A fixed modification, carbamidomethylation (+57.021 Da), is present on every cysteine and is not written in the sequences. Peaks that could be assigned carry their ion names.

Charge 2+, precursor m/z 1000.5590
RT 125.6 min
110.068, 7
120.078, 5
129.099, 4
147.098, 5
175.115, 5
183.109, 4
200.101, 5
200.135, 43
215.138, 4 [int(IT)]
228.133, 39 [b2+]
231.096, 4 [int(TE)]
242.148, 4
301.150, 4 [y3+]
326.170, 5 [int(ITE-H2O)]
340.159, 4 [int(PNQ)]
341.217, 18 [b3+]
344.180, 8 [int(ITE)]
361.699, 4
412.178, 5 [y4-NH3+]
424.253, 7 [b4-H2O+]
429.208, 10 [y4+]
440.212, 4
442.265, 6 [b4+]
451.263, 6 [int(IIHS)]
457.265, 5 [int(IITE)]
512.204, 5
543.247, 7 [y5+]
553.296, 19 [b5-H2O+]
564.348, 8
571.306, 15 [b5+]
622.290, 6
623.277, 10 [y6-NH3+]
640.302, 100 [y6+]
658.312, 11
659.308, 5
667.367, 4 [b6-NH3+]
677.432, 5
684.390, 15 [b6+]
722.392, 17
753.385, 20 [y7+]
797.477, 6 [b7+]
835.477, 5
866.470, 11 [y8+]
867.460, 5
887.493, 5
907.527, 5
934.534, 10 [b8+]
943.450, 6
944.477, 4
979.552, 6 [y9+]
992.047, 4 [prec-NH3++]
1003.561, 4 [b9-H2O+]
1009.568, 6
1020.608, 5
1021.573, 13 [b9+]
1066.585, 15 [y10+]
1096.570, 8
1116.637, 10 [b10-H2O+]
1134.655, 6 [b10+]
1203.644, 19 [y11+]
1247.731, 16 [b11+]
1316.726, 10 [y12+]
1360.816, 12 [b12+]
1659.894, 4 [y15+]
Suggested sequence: NIITEIIHSILLPNQN[Ammonia-loss]GK
Confidence: 0.60
Alternative assignments: NIITEIIHSILLPNQ[Ammonia-loss]NGK, 0.10
Too few site-determining ions to place the modification firmly.
Neutral mass: 1999.103 Da

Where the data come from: The study's record names Mycobacterium tuberculosis and Homo sapiens. Recorded for this sample: extract: FASP tryptic digest. Digestion enzyme: trypsin. Instrument: Q Exactive (fragmentation by HCD).